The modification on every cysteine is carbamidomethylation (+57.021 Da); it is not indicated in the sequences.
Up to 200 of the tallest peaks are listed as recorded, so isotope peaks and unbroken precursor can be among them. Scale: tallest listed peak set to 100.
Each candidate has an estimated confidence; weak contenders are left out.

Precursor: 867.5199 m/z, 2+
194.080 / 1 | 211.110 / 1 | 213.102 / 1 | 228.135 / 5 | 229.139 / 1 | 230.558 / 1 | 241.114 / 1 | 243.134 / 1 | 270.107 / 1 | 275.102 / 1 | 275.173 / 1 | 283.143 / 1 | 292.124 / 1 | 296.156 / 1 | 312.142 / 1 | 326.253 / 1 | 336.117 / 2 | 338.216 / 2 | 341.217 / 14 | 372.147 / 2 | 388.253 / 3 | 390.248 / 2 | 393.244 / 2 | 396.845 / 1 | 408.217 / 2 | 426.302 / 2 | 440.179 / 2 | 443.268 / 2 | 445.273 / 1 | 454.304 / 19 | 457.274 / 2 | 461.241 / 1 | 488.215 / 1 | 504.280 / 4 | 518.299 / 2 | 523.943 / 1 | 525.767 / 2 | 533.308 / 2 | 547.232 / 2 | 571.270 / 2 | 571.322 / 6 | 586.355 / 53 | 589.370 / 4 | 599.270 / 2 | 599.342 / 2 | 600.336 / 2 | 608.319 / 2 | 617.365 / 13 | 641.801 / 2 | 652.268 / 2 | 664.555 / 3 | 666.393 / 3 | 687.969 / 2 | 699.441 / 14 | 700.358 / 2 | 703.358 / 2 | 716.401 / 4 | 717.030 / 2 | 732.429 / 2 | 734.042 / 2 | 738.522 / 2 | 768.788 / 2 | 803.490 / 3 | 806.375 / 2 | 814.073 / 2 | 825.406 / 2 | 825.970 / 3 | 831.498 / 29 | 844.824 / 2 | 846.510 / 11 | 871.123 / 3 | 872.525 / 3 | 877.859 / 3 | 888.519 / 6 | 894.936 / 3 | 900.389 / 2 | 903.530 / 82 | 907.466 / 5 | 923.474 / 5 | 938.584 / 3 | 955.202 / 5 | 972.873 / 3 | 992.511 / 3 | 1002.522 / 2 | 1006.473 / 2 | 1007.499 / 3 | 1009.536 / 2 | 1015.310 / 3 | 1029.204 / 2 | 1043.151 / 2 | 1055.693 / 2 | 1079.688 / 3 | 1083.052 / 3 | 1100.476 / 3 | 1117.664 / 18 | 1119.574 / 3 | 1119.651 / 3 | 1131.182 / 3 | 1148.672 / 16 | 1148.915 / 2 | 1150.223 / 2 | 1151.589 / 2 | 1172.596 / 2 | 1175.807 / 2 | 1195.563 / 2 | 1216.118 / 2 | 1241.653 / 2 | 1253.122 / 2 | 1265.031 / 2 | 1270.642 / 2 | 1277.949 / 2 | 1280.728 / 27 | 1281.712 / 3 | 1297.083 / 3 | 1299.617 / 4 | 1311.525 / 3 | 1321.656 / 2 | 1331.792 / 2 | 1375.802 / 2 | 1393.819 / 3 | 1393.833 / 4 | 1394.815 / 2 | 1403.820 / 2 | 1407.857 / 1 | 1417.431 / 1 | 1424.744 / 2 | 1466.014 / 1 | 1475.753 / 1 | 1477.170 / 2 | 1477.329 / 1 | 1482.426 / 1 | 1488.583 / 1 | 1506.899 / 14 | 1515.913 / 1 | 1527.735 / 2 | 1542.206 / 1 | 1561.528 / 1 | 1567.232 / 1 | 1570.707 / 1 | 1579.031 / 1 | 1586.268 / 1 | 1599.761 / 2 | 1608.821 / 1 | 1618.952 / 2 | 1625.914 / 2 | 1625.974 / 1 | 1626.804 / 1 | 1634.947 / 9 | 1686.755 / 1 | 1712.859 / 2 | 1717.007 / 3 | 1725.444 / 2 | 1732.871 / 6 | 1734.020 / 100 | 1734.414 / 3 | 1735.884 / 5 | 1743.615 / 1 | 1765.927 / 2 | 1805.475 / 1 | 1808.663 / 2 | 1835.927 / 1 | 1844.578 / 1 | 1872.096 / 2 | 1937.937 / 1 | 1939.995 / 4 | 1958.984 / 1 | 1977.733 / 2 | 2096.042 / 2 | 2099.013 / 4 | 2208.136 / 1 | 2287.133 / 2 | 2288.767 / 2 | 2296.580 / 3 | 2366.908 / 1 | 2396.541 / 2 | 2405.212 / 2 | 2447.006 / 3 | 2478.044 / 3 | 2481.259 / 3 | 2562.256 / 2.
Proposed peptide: VQLLYK[hydroxyisobutyryl]GFLPTLQK (good, 90%)
Mods: hydroxyisobutyrylation on K6
Elemental formula: C84H136N18O21
Backbone bonds with an ion: 11 of 13
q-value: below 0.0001
Protein match: Peroxisomal acyl-coenzyme A oxidase 2 (Acox2, Q9QXD1)
Residues: 298-311
Species: Mus musculus
Ion assignments: 211.110 b2-NH3; 228.135 b2; 229.139 b2 M+1; 275.173 y2; 341.217 b3; 388.253 y3; 443.268 y8-H2O 2+; 454.304 b4; 518.299 b8 2+; 586.355 y5; 589.370 a5; 600.336 b5-NH3; 617.365 b5; 699.441 y6; 831.498 b6; 846.510 y7; 888.519 b7; 903.530 y8; 1117.664 y9; 1148.672 b9; 1280.728 y10; 1375.802 y11-H2O; 1393.819 y11; 1394.815 y11 M+1; 1506.899 y12; 1634.947 y13; 1734.020 precursor

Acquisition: Origin (species): Mus musculus. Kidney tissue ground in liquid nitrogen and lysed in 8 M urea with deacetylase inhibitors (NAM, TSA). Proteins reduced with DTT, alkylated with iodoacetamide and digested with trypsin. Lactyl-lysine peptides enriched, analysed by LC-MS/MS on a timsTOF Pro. Digestion protease: trypsin. Spectrometer: timsTOF Pro. Peaks come from MaxQuant's processed lists, in which most multiply charged fragments are given as 1+.